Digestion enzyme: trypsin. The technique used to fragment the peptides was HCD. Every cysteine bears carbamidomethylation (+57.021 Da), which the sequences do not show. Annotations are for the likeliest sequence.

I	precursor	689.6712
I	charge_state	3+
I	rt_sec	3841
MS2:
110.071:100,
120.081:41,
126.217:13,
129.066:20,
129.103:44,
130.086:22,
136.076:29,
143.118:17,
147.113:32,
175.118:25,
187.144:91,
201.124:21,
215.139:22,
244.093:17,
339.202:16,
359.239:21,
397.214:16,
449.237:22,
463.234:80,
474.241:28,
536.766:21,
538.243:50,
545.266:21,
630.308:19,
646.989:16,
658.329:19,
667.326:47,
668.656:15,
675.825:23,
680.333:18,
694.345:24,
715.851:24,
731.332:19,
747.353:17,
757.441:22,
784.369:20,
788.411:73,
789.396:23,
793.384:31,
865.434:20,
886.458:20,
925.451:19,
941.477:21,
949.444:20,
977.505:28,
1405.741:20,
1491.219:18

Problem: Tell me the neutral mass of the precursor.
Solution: With 1.00728 as the proton mass, (m/z − 1.00728) × 3 = 2065.992 Da.

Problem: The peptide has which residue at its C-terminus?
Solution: Lysine (K).

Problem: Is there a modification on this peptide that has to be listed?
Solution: Yes, report oxidation on M15 and oxidation on M16.

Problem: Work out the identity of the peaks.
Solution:
| m/z | ion |
|---|---|
| 147.113 | y1 +K |
| 538.243 | y4 +PM(+15.99)M(+15.99) |
| 244.093 | b2 +QD |
| 788.411 | b7 |
| 925.451 | b8 +H |
| 463.234 | b8²⁺ |
| 536.766 | b9²⁺ +F |
| 667.326 | b11²⁺ +FN |
| 715.851 | b12²⁺ +P |
| 129.103 | y1-H2O |
| 130.086 | y1-NH3 |
| 474.241 | y4-CH4SO |
| 658.329 | b11-H2O²⁺ |
| 129.066 | int AG |
| 110.071 | H immonium |
| 120.081 | F immonium |

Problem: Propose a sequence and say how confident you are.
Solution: QDRFAGLHFFNPVPM(+15.99)M(+15.99)K (confident)

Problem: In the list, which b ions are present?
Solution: b2, b7, b8, b9, b11 and b12.

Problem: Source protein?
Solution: Hydroxyacyl-coenzyme A dehydrogenase, mitochondrial (Hadh, Q61425, Mus musculus), residues 163 to 179.

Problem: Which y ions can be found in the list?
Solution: y1 and y4.

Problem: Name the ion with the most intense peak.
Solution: The ion H immonium accounts for m/z 110.071: the immonium ion of histidine.